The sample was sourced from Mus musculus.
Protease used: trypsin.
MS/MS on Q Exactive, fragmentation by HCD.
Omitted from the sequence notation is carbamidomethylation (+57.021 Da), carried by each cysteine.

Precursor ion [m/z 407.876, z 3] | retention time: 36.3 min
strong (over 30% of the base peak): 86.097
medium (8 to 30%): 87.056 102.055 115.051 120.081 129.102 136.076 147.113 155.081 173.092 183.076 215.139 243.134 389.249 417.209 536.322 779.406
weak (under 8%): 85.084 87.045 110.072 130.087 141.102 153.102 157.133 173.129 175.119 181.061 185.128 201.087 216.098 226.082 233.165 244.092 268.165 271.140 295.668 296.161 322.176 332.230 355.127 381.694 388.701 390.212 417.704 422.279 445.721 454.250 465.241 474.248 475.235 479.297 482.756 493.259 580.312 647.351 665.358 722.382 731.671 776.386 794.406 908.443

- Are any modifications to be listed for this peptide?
  Reportable modification: yes; a diglycine remnant of ubiquitin on K8.

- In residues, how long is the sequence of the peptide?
  Residues: 9.

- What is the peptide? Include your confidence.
  EALENEFK(+114.04)K 99%

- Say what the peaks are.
  immonium L/I at 86.097, a1 at 102.055, immonium N at 87.056, immonium F at 120.081, y1 at 147.113, y1-H2O at 129.102, internal LE-CO at 215.139, y3 at 536.322, b2-H2O at 183.076, internal LE at 243.134, y2 at 389.249, a2 at 173.092, y5 at 779.406, y1-NH3 at 130.087, b2 at 201.087, internal AL-CO at 157.133, y6-H2O++ at 445.721, internal EN-H2O at 226.082, internal EN at 244.092, y5++ at 390.212, b3-H2O at 296.161, y4 at 665.358, internal AL at 185.128, internal EN-CO at 216.098, y4-H2O at 647.351, y6 at 908.443, y5-NH3++ at 381.694

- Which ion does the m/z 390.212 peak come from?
  mz=390.212; ion=y5++; description=the last 5 residues (NEFKK), charge 2+